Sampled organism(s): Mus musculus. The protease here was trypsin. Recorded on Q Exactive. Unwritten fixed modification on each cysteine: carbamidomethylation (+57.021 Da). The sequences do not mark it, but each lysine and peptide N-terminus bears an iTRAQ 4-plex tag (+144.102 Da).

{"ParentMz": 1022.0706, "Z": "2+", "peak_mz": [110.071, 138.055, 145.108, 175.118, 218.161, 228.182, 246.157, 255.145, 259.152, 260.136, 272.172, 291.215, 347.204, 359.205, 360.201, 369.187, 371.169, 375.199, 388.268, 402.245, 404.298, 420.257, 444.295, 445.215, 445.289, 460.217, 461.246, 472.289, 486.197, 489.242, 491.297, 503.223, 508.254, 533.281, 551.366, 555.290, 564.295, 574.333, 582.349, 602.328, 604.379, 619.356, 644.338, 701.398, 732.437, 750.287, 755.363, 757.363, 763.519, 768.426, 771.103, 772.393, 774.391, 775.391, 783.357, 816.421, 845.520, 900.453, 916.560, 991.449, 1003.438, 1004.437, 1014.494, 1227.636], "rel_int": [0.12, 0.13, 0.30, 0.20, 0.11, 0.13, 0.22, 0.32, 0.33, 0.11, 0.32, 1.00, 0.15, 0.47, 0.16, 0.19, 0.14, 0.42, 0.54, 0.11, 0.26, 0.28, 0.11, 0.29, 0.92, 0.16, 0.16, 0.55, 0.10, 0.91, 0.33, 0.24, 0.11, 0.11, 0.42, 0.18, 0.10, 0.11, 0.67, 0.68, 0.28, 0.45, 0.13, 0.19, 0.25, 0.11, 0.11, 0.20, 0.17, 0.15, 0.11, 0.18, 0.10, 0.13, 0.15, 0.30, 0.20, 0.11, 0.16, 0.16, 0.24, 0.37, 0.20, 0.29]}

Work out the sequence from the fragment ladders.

The neutral mass calculated from the precursor m/z 1022.0706 and charge 2+ is 2042.127 Da.

The y-ion series, read from the C-terminus, with a start of 19.018 (water plus a proton):
y1 291.215: +272.197 = K(+144.10)
y2 420.257: +129.042 = E
y3 491.297: +71.040 = A
y4 604.379: +113.082 = L/I
y5 732.437: +128.058 = Q
y6 845.520: +113.083 = L/I
y7 916.560: +71.040 = A
What remains between the final y ion and the whole peptide (MH+)? 1126.57 = an unread stretch

b ladder, starting at 1.007 for a proton, read from the N-terminus:
b1 246.157: +245.150 = T with the terminal +144.10
b2 375.199: +129.042 = E
b 644.338: +269.139 = an unread stretch
b 772.393: +128.055 = Q
b 900.453: +128.060 = Q
b 1014.494: +114.041 = N

Across the two ladders, b 1014.494 to the complement of y 916.560: 113.09 = L/I

Together the steps give TE[269.139]QQNLALQLAEK, with each open stretch written as its mass. Mass does not tell L from I, so L stands for either.

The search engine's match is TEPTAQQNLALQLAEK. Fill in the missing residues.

269.139 Da is PTA, whose residues add up to 269.138.
Total: 2042.125 Da calculated, 2042.127 Da from the precursor.

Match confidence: 99%
Fragment assignments: whole tag (145.11), a1 (218.16), b1 (246.16), y1 (291.22), a2 (347.20), internal-QQN (371.17), b2 (375.20), y2-H2O (402.25), y2 (420.26), y3 (491.30), b4-H2O (555.29), y4 (604.38), b5 (644.34), y5 (732.44), b6-NH3 (755.36), b6 (772.39), y6 (845.52), b7 (900.45), y7 (916.56), b8 (1014.49)